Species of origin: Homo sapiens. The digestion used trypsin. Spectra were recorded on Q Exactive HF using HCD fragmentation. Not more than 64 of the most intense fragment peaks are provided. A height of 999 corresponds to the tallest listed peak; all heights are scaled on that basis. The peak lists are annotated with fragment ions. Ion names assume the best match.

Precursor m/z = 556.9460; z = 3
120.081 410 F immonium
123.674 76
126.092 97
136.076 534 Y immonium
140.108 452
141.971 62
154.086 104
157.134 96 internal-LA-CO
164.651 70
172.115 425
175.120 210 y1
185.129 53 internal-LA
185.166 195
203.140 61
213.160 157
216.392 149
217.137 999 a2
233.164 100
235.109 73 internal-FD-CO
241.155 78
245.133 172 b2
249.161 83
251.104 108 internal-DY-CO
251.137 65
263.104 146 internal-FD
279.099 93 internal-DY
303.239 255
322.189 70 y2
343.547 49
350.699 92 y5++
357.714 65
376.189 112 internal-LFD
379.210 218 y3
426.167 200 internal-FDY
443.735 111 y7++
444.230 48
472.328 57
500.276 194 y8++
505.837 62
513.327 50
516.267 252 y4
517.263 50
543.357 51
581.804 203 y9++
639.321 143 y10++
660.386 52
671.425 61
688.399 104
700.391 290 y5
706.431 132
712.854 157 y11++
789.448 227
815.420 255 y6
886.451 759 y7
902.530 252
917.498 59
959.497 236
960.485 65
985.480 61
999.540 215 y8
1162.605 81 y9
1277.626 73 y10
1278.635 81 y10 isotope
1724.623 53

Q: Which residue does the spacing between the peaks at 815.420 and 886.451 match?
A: The separation is 71.031, consistent with alanine (A) at residue mass 71.037.

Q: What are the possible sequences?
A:
1) MLFDYLADK(+56.03)HGFR - fairly confident, 90%

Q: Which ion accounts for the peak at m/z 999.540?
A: Assignment for m/z 999.540: y8, i.e. the last 8 residues (LADKHGFR), charge 1+.